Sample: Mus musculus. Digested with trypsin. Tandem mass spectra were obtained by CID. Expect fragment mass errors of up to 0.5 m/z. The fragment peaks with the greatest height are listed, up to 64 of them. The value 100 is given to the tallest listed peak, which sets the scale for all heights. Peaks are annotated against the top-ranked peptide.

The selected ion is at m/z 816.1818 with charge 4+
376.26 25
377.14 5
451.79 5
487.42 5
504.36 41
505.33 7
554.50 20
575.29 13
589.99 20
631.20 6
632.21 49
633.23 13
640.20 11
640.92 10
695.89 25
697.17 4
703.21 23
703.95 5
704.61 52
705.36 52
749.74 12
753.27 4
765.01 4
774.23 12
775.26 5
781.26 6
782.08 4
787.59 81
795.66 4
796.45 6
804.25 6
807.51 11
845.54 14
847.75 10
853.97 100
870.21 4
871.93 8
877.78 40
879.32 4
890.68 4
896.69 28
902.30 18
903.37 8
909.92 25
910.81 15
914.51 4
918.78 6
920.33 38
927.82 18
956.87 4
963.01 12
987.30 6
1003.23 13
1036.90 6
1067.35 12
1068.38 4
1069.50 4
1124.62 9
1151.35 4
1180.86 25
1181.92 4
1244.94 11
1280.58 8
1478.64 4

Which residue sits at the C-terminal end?
Lysine, K.

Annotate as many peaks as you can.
{"y1 +K[+229.1629]": 376.26, "y2 +Q": 504.36, "y3 +A": 575.29, "y4 +G": 632.21, "y5 +A": 703.21, "y6 +A": 774.23, "y7 +Q": 902.30, "y7 2+": 451.79, "y15 2+": 927.82, "b7 2+": 554.50, "b8 2+ +A": 589.99, "b9 2+ +T": 640.20, "b10 2+ +E": 704.61, "b11 2+ +P": 753.27, "b13 2+ +IA": 845.54, "b14 2+ +E": 909.92, "b15 2+ +W": 1003.23, "b16 2+ +Q": 1067.35, "b18 2+ +NI": 1180.86, "b19 2+ +Q": 1244.94, "y1 iso1": 377.14, "y2 iso1": 505.33, "y4 iso1": 633.23, "y6 iso1": 775.26, "y7 iso1": 903.37}

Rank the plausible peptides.
[+229.1629]-THPEWQVATEPIAEWQNIQAAGAQK[+229.1629]
Chance of being right: 0.99

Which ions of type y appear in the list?
y1, y2, y3, y4, y5, y6, y7 and y15.